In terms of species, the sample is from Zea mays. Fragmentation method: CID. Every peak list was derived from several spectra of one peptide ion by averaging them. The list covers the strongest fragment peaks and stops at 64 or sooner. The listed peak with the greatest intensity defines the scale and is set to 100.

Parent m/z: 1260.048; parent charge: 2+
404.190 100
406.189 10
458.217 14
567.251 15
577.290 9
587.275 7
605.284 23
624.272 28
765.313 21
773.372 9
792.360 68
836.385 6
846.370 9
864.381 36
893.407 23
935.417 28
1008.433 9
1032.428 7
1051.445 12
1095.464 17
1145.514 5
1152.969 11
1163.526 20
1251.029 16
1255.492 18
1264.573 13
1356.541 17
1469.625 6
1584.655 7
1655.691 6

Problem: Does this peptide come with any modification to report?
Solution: Yes, it bears carbamidomethylation on C6, carbamidomethylation on C12 and carbamidomethylation on C21.

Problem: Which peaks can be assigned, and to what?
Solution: 404.190 [y_3+], 567.251 [y_4+], 624.272 [y_5+], 792.360 [y_7+], 893.407 [y_8+], 1008.433 [y_9+], 1095.464 [y_10+], 1255.492 [y_11+], 1356.541 [y_12+], 1469.625 [y_13+], 1584.655 [y_14+], 1655.691 [y_15+], 1152.969 [y_20++], 458.217 [b_4+], 605.284 [b_5+], 765.313 [b_6+], 864.381 [b_7+], 935.417 [b_8+], 1163.526 [b_10+], 1264.573 [b_11+], 587.275 [b_5-H2O+], 846.370 [b_7-H2O+], 1032.428 [b_9-H2O+], 1145.514 [b_10-H2O+], 577.290 [a_5+], 836.385 [a_7+], 1251.029 [p-H2O++]

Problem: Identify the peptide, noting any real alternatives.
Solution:
* LTQDFC(+57.02)VADLTC(+57.02)SDTPAGYPC(+57.02)K (prob. 0.99)

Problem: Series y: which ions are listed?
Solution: y3, y4, y5, y7, y8, y9, y10, y11, y12, y13, y14, y15 and y20.

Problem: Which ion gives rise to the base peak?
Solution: The identity of the m/z 404.190 peak is y_3+: the last 3 residues (PCK), charge 1+.

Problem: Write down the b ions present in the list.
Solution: b4, b5, b6, b7, b8, b10 and b11.

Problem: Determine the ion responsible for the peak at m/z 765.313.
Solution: It is b_6+ at m/z 765.313: the first 6 residues (LTQDFC), charge 1+.